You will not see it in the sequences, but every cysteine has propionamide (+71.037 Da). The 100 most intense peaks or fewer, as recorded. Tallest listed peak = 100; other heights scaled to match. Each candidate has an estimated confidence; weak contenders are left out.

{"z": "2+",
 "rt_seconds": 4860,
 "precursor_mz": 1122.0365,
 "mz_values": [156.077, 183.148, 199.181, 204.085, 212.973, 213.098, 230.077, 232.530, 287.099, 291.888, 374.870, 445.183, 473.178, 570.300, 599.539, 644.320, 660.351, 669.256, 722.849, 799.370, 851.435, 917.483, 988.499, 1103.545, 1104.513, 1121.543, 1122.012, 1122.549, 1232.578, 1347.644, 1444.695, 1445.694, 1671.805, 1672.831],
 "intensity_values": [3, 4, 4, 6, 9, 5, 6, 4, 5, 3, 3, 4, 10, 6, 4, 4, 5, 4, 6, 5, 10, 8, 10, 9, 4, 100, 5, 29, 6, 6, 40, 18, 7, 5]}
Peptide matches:
  NDGWVNLPPFDHPLIWEGH - 0.99
Modified residues: none
Theoretical neutral mass: 2242.0596 Da
Intensity explained: 41%
Bonds covered: 10 of 18
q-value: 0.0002
From protein: L-serine deaminase (SDSL, A5PKH5)
Species: Bos taurus
Precursor neutral mass: 2242.058 Da
Termini: one end was not made by the enzyme
Residues the ladder does not order: N1-D2, N6-L7, P9-D11, P13-E17
Fragment annotation:
* 156.077 = y1
* 213.098 = y2
* 230.077 = b2
* 287.099 = b3
* 445.183 = a4
* 473.178 = b4
* 669.256 = b6-NH3
* 722.849 = y12^2+
* 799.370 = b7
* 851.435 = y7
* 988.499 = y8
* 1232.578 = y10-H2O
* 1347.644 = y11
* 1444.695 = y12
* 1445.694 = y12 M+1
* 1671.805 = y14

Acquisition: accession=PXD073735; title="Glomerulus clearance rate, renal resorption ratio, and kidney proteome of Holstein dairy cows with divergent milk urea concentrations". The sample was sourced from Bos taurus. The sample: strain: German Holstein; material: kidney cortex and medulla; medium: total mixed ration, 15% crude protein. Protease: trypsin. The instrument used was Q Exactive HF.